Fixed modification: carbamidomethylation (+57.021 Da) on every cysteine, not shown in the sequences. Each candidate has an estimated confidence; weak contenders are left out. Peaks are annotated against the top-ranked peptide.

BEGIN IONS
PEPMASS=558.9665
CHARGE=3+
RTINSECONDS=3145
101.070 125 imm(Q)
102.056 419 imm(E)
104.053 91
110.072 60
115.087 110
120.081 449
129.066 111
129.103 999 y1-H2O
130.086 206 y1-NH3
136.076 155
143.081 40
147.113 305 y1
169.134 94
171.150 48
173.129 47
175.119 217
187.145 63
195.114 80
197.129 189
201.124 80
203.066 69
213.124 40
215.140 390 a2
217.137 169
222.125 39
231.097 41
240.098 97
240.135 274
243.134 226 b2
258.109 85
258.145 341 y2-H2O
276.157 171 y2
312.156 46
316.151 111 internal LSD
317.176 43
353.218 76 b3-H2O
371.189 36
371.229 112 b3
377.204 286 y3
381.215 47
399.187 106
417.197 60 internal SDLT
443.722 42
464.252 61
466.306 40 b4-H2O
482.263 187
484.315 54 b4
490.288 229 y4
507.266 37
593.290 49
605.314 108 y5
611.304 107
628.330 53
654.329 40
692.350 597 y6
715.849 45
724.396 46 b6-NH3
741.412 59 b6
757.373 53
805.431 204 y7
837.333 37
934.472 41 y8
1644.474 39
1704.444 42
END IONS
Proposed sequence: LEKLEQELSDLTEK
Confidence in the match: 99%
Close rivals: none found
Elemental formula: C72H123N17O28 | Calculated mass: 1673.8723 Da | Precursor mass error: +3.2 ppm | Cleavages seen: 11 of 13 | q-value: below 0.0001 | Source protein: Chaperone protein ClpB (clpB, A0AA87TF51) | Order not fixed by the main ion series: L1-E2, E5-Q6

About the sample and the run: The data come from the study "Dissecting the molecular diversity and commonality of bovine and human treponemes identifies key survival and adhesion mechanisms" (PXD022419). Sample conditions: material: cell pellet. Peptides were generated by digestion with trypsin. MS/MS acquired on Q Exactive.